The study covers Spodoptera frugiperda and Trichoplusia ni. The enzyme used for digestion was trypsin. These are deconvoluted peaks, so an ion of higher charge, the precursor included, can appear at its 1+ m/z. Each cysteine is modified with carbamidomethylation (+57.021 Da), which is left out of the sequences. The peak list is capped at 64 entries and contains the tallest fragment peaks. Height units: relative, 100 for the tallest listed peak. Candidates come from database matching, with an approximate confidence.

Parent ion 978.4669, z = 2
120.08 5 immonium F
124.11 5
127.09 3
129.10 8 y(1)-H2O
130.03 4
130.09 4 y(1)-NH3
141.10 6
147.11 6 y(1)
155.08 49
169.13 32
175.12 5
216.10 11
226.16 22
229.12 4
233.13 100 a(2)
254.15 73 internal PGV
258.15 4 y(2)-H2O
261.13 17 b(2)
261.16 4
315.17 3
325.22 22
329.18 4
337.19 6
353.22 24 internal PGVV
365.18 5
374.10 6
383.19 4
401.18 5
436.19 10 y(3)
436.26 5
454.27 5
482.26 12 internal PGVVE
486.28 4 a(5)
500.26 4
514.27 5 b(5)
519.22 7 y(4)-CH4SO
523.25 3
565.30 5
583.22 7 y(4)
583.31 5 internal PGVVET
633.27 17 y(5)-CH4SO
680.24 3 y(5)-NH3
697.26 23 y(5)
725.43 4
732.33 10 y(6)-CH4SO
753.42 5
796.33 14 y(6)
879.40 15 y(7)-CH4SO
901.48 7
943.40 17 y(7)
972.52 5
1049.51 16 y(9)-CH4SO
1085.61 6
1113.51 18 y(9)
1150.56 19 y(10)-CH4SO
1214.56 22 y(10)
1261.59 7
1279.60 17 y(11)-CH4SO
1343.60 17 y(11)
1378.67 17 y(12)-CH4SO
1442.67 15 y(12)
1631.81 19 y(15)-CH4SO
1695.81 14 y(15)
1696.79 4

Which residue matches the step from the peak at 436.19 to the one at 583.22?
Gap of 147.03 observed, consistent with residue mass 147.04 for methionine (M) with oxidation.

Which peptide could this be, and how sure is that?
M[Oxidation]IPGVVETGLFVNM[Oxidation]CEK
Match confidence: near certain

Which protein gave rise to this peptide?
ribose-5-phosphate isomerase (LOC118263912, A0A9R0EGK0, Spodoptera frugiperda), residues 231 to 247; it is shared, with other genes numbering 1.

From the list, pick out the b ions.
b2 and b5.

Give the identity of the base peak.
The peak at m/z 233.13 is the ion a(2), which here means the first 2 residues (MI), charge 1+, minus CO.

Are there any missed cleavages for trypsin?
No.